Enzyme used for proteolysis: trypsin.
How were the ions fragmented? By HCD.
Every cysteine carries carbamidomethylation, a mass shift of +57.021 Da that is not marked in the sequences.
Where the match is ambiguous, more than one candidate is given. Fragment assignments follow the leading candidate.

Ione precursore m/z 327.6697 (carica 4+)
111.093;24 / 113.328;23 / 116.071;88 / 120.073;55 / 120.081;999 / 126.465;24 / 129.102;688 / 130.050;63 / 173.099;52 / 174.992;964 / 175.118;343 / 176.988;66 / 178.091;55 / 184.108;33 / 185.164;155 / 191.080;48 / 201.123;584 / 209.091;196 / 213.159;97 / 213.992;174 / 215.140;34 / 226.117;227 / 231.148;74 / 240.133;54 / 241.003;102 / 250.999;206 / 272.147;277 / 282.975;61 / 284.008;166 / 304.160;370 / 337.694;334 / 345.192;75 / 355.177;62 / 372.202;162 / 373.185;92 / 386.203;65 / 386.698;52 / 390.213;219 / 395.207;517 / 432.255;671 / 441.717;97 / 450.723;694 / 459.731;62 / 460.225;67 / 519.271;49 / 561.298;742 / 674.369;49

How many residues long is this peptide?
Length: 10 residues.

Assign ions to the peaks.
175.12 = y1 | 304.16 = y2 | 432.26 = y3 | 561.30 = y4 | 337.69 = y5^2+ | 395.21 = y6^2+ | 459.73 = y7^2+ | 390.21 = b3 | 272.15 = y4-H2O^2+ | 386.20 = y6-H2O^2+ | 386.70 = y6-NH3^2+ | 450.72 = y7-H2O^2+ | 226.12 = b2-NH3 | 372.20 = b3-H2O | 373.19 = b3-NH3 | 120.08 = F immonium

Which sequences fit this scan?
KNFEDLEKER - 99%

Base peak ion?
m/z 120.081, ion F immonium, the immonium ion of phenylalanine.

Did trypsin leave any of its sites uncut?
2 skipped, after K1 and K8.

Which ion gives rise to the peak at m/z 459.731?
m/z 459.731 = y7^2+; the last 7 residues (EDLEKER), charge 2+.

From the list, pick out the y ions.
y1, y2, y3, y4, y5, y6 and y7.